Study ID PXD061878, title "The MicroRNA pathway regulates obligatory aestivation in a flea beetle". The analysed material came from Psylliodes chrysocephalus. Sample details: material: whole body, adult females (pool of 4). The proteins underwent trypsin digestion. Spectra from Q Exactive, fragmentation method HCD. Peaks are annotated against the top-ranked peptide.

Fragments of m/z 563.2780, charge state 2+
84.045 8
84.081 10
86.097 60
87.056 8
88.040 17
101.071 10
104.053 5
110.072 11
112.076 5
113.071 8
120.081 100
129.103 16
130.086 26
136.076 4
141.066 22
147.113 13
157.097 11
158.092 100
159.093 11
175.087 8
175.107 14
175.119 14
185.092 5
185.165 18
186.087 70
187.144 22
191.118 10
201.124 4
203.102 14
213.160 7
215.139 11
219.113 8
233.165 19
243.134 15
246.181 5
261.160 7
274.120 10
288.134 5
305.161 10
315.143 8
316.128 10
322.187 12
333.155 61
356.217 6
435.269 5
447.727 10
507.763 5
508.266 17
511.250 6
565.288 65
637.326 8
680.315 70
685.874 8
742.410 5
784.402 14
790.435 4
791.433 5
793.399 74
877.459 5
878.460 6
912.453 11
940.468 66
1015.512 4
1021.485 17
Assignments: L/I immonium = 86.097 | a_1 = 87.056 | D immonium = 88.040 | F immonium = 120.081 | a_2 = 158.092 | W immonium = 159.093 | y_1 = 175.119 | b_2 = 186.087 | internal-AF-CO = 191.118 | internal-AF = 219.113 | internal-FL-CO = 233.165 | internal-FL = 261.160 | a_3 = 305.161 | b_3-H2O = 315.143 | b_3-NH3 = 316.128 | y_2 = 322.187 | b_3 = 333.155 | y_3 = 508.266 | y_4 = 565.288 | y_5 = 680.315 | y_6 = 793.399 | y_7 = 940.468
Suggested sequence: NAFLDGWFR (0.99)
Modified residues: none
Molecular formula: C54H72N14O13
Monoisotopic mass: 1124.5403 Da
Matched intensity: 67%
Backbone bonds with an ion: 7 of 8
Protein match: Luciferin 4-monooxygenase (PSYICH_LOCUS9626, A0A9P0GF39)
Location: 449-457
Organism: Psylliodes chrysocephalus
Measured neutral mass: 1124.541 Da
Order taken from the database: N1-A2
Further peaks fit a co-eluting peptide: VLQFSDLFR [z=2] - b_2 = 213.160 | y_3 = 435.269 | y_5 = 637.326 | y_6 = 784.402 | y_7 = 912.453